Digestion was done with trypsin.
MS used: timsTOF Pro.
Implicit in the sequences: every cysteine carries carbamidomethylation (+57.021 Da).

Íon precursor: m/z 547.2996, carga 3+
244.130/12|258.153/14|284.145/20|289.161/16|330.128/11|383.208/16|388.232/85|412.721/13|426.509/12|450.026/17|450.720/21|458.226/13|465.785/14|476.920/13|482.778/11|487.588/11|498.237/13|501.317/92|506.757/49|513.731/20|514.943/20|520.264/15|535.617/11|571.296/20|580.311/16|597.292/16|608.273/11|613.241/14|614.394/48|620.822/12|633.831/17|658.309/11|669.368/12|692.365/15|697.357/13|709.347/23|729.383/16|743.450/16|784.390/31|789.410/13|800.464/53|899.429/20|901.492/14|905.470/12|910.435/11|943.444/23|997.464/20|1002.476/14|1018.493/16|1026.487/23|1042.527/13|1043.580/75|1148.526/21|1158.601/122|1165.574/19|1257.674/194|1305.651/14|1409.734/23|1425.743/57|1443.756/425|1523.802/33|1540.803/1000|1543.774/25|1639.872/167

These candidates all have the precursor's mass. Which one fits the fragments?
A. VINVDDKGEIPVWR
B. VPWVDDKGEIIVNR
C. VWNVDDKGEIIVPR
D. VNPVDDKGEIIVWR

Best fit: B

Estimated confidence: 0.99
Annotation:
y13 1540.80
y12 1443.76
y11 1257.67
prec 1639.87
y10 1158.60
y4 501.32
y3 388.23
y9 1043.58
y12-H2O 1425.74
y7 800.46
y5 614.39
y13-NH3 1523.80
b9 1026.49
y10-NH3++ 571.30
b3 383.21
y2 289.16
y6 743.45
b5 597.29
int PWVD 498.24
int VDDK 458.23
int DK 244.13
y11-NH3++ 620.82
int VDD 330.13